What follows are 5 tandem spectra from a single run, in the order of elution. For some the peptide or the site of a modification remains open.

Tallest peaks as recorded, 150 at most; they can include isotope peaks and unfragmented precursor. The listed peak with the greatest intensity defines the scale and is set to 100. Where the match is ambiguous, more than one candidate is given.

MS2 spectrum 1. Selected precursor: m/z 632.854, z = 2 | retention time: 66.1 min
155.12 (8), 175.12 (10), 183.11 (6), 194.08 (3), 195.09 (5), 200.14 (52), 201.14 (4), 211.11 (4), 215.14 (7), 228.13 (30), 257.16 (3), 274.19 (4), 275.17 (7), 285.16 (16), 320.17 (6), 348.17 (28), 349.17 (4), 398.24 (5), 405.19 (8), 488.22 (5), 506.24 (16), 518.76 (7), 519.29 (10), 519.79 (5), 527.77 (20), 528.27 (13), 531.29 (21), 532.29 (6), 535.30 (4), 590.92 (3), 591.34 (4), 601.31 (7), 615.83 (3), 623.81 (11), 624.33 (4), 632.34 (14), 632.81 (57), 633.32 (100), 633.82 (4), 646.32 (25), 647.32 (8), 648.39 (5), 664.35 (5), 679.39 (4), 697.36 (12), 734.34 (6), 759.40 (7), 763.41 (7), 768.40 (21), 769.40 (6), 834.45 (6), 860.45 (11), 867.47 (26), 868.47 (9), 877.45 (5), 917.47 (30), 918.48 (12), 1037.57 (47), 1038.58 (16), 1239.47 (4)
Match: NIGIVAHID(+57.02)AGK
Reliability: 0.35
Other contenders: NIGIVAH(+57.02)IDAGK, probability 0.30; NLGIVAH(+57.02)IDAGK, probability 0.05
Assigned peaks, taking the likeliest candidate:
y3	275.17
y6	697.36
y7	768.40
y8	867.47
y10	1037.57
y10++	519.29
b2	228.13
b3	285.16
b4	398.24
b10++	531.29
b2-NH3	211.11
a2	200.14
a3	257.16
a2 M+1	201.14
y10++ M+1	519.79
y7 M+1	769.40
y8 M+1	868.47
y10 M+1	1038.58

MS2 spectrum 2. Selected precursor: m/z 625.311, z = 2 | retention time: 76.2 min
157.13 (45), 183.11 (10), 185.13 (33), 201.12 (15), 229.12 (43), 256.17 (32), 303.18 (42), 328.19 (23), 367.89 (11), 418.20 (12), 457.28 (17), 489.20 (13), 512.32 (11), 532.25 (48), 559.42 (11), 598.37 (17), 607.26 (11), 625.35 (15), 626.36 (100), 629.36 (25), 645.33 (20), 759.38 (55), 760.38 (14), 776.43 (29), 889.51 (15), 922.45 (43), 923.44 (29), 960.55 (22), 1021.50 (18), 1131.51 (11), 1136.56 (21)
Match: IDVYNINN(+0.98)GAR
Reliability: 0.99
Backbone bonds with an ion: 7 of 10
Protein match: Aspartate 1-decarboxylase (panD, O66773)
Residues: 44-54
Species: Aquifex aeolicus
Assigned peaks:
y3	303.18
y4	418.20
y5	532.25
y6	645.33
y7	759.38
y8	922.45
y9	1021.50
b2	229.12
b3	328.19
a2	201.12
y7 M+1	760.38
y8 M+1	923.44

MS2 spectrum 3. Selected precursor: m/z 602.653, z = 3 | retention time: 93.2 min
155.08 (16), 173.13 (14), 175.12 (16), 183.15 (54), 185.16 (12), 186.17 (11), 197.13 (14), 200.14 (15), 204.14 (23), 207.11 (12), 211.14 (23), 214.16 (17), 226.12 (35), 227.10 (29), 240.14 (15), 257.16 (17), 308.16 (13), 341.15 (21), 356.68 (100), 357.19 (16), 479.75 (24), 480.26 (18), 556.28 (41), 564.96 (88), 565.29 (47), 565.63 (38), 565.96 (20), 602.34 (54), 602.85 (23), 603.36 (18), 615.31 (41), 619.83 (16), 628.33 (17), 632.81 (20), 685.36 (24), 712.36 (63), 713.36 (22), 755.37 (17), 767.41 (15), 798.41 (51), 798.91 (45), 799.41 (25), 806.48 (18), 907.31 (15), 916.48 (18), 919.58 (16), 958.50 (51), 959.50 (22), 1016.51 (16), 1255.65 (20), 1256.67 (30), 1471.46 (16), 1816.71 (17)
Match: LPPENPSLPKEDWVK(+57.02)
Reliability: 0.25
Other contenders: LPPENPSLPKED(+57.02)WVK, probability 0.05
The peaks do not settle the modification site.
Assigned peaks, taking the likeliest candidate:
y1	204.14
y7	958.50
y7++	479.75
y10++	628.33
y11++	685.36
y13++	798.41
y14+++	564.96
b2	211.14
y10-NH3++	619.83
a2	183.15
int(PEN)	341.15
int(PKEDWV)	755.37
y7++ M+1	480.26
y14+++ M+1	565.29
y14+++ M+2	565.63
y13++ M+1	798.91
y13++ M+2	799.41
y7 M+1	959.50

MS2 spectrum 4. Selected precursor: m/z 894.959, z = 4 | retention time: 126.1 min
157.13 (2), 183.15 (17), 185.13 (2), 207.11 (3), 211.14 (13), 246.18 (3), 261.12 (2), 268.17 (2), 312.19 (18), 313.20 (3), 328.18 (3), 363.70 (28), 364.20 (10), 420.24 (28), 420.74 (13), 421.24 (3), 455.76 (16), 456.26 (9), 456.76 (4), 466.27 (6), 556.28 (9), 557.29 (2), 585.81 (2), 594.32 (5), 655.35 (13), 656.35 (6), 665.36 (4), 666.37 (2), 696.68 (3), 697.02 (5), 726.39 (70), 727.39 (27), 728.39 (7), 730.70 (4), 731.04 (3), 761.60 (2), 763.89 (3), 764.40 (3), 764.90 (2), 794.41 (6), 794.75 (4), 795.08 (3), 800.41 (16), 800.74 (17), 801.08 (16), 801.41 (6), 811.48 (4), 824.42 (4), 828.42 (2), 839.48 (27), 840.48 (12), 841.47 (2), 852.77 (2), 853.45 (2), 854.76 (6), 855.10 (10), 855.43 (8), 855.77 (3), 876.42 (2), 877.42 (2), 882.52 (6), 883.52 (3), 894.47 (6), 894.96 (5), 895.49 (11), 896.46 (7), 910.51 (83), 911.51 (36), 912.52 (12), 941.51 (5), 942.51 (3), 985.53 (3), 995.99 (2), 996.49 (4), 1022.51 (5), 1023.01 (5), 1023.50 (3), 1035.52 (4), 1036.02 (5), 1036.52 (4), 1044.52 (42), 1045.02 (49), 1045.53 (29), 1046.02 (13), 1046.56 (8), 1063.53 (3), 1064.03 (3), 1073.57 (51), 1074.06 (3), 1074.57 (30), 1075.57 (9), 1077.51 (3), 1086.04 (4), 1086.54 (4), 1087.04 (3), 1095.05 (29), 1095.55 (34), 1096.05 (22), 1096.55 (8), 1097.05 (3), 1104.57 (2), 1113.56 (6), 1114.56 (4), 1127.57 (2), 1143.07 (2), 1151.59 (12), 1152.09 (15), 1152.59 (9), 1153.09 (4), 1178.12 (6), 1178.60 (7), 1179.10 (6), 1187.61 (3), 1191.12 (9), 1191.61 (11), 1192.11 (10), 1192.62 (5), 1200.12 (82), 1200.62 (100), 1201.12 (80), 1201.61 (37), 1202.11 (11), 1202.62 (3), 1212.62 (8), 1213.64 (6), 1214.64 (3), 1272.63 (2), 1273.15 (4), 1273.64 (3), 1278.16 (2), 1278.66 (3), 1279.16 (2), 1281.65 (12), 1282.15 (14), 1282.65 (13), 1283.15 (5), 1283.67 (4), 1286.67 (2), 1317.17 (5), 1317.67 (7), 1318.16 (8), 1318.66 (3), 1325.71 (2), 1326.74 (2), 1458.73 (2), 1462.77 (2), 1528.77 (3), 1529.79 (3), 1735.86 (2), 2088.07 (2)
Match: IVFETEQLLNSPSFKENHPYVGEDIKVMGVR picked at isotope +1
Reliability: 0.30
Assigned peaks:
y7+++	268.17
y9	1046.56
y13	1462.77
y14++	800.41
y20++	1151.59
b9	1073.57
b10	1187.61
b13	1458.73
y3-H2O	313.20
y20-NH3++	1143.07
b9 M+1	1074.57
y20++ M+1	1152.09
y20++ M+2	1152.59
y20++ M+3	1153.09

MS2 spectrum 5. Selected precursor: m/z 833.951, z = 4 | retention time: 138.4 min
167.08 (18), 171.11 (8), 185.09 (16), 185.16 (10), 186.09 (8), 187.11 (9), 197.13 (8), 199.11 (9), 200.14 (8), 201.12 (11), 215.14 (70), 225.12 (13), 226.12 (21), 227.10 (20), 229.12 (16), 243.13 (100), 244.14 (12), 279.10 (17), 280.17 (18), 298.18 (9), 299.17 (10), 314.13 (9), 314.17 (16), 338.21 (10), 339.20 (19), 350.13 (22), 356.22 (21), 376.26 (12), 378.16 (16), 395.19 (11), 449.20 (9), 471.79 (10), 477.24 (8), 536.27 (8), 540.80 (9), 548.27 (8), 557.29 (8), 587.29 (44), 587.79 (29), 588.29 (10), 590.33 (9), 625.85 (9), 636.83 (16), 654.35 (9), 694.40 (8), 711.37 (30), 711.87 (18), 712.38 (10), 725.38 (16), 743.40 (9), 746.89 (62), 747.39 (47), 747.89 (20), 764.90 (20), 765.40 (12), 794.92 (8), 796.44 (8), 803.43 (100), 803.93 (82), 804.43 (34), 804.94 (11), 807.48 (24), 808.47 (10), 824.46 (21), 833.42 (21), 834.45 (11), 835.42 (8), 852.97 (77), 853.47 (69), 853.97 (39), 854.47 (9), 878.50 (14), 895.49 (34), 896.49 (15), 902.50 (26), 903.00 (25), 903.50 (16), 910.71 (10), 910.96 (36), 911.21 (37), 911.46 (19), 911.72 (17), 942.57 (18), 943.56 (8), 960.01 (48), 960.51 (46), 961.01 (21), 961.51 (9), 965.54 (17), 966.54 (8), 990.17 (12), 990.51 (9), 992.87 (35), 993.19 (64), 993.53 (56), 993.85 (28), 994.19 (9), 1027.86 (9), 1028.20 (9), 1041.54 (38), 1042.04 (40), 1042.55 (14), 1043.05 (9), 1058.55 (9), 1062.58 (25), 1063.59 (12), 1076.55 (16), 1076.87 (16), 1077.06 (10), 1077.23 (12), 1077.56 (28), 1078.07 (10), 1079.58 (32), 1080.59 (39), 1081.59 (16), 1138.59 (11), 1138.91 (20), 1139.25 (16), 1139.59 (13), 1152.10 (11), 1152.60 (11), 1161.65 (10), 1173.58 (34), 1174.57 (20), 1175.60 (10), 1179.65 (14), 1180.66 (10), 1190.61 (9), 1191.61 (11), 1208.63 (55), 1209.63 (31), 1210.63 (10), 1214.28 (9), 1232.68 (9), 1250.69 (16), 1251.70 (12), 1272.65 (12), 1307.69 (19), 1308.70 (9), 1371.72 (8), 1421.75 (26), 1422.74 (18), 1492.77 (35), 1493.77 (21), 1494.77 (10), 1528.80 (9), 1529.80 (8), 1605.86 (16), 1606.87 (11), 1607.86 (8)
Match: ELLPQLKEEVAYDVVIANVENSAGGFGITKK picked at isotope +1
Reliability: 0.99
Backbone bonds with an ion: 19 of 30
Protein match: TIGR00282 family metallophosphoesterase (aq_1794, O67663)
Residues: 20-50
Species: Aquifex aeolicus
Assigned peaks:
y3	376.26
y8	807.48
y9	878.50
y10	965.54
y11	1079.58
y12	1208.63
y13	1307.69
y13++	654.35
y14	1421.75
y14++	711.37
y15	1492.77
y15++	746.89
y16	1605.86
y16++	803.43
y17++	852.97
y18++	902.50
y19++	960.01
y20++	1041.54
y28+++	992.87
b2	243.13
b3	356.22
b6	694.40
b9	1080.59
b9++	540.80
b10	1179.65
b10++	590.33
b11	1250.69
b11++	625.85
b13	1528.80
b13++	764.90
b19++	1062.58
y12-H2O	1190.61
y12-NH3	1191.61
y16-NH3++	794.92
b2-H2O	225.12
b3-H2O	338.21
b10-H2O	1161.65
b11-H2O	1232.68
b21-NH3++	1175.60
a2	215.14
int(VA)	171.11
int(AN)	186.09
int(EV-CO)	201.12
int(PQ)	226.12
int(EV)	229.12
int(YD)	279.10
int(IAN)	299.17
int(DVV)	314.17
int(LPQ)	339.20
int(AYD)	350.13
int(YDV)	378.16
int(VAYD)	449.20
int(YDVV)	477.24
int(PQLKEE)	725.38
b2 M+1	244.14
y14++ M+1	711.87
y14++ M+2	712.38
y15++ M+1	747.39
y15++ M+2	747.89
b13++ M+1	765.40
y16++ M+1	803.93
y16++ M+2	804.43
y16++ M+3	804.94
y17++ M+1	853.47
y17++ M+2	853.97
y17++ M+3	854.47
y18++ M+1	903.00
y18++ M+2	903.50
y19++ M+1	960.51
y19++ M+2	961.01
y19++ M+3	961.51
y10 M+1	966.54
y28+++ M+1	993.19
y28+++ M+2	993.53
y28+++ M+3	993.85
y20++ M+1	1042.04
y20++ M+2	1042.55
y20++ M+3	1043.05
b9 M+1	1081.59
b10 M+1	1180.66
y12 M+1	1209.63
y12 M+2	1210.63
b11 M+1	1251.70
y13 M+1	1308.70
y14 M+1	1422.74
y15 M+1	1493.77
y15 M+2	1494.77
b13 M+1	1529.80
y16 M+1	1606.87
y16 M+2	1607.86

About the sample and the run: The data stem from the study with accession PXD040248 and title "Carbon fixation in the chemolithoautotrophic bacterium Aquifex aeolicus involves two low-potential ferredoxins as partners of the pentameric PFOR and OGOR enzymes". Origin (species): Aquifex aeolicus. Conditions of this sample: strain: VF5; material: cells; medium: SME mineral medium with H2/CO2 and thiosulfate; time: late exponential phase; extract: soluble fraction. The enzyme used for digestion was trypsin. The mass spectrometer used was Q Exactive, with HCD as the fragmentation method.